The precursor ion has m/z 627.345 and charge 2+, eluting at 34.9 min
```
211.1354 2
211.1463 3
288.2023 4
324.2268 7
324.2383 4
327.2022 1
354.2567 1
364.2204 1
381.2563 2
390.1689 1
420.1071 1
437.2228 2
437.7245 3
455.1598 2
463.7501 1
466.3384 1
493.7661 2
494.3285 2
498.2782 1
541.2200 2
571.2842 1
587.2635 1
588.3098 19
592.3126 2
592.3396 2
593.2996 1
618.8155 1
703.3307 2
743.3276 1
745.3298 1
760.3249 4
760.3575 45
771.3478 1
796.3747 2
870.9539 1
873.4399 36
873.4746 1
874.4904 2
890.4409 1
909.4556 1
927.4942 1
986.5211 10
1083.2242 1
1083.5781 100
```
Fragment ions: 288.20 [y2+], 588.31 [y5+], 703.33 [y6+], 760.36 [y7+], 873.44 [y8+], 437.22 [y8++], 986.52 [y9+], 493.77 [y9++], 1083.58 [y10+], 494.33 [b5+], 571.28 [y5-NH3+], 743.33 [y7-NH3+], 466.34 [a5+], 324.23 [int. PLI]
Possible peptides:
1. AVPLIGDNGEIR	0.99
Cleavages seen: 7 of 11
Protein: histidine kinase (CCNA_03143, A0A0H3CBI6)
Position in protein: 226-237
Precursor neutral mass: 1252.675 Da
Order not shown by the fragments: A1-V2, N8-E10, I11-R12

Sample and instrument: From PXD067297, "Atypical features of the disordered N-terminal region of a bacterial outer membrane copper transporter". Source species: Caulobacter vibrioides NA1000. Experimental condition: strain: NA1000; medium: PYE. The digestion used trypsin. Analysis was carried out on timsTOF Pro.